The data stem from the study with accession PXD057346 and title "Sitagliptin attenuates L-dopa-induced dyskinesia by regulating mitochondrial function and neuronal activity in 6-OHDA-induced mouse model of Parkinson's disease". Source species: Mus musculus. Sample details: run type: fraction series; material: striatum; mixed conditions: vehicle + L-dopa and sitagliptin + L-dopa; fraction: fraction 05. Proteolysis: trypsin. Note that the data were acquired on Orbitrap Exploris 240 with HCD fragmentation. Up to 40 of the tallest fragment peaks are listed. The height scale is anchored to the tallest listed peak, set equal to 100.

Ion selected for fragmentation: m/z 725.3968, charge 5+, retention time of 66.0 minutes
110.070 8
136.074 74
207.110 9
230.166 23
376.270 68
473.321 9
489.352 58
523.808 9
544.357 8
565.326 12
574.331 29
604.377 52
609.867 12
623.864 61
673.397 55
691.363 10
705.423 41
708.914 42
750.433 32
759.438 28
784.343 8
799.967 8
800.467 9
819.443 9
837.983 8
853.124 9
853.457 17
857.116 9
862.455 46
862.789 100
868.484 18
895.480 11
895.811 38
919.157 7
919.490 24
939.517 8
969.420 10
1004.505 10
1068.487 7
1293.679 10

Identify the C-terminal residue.
K = lysine.

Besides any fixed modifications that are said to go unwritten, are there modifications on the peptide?
Yes. On the peptide: a TMT 6/10/11-plex tag on the N-terminus, a TMT 6/10/11-plex tag on K4 and a TMT 6/10/11-plex tag on K28.

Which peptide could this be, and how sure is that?
[TMT6plex]-DSGK[TMT6plex]VTTVVATVGQGPERSQEVAYTDIK[TMT6plex] (99%)

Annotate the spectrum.
Imm-Y at 136.07, intact tag at 230.17, y1 at 376.27, y2 at 489.35, b6^2+ at 523.81, b7-H2O^2+ at 565.33, b7^2+ at 574.33, y3 at 604.38, b8^2+ at 623.86, b9^2+ at 673.40, y4 at 705.42, b10^2+ at 708.91, b11-H2O^2+ at 750.43, b11^2+ at 759.44, b12-H2O^2+ at 799.97, b12-H2O^2+ isotope at 800.47, b20^3+ at 819.44, b21^3+ at 862.46, b21^3+ isotope at 862.79, y5 at 868.48, b22^3+ at 895.48, b23^3+ at 919.16, y6 at 939.52

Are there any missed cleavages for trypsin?
missed=2; after K4 and R18.

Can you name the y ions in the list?
y1, y2, y3, y4, y5 and y6.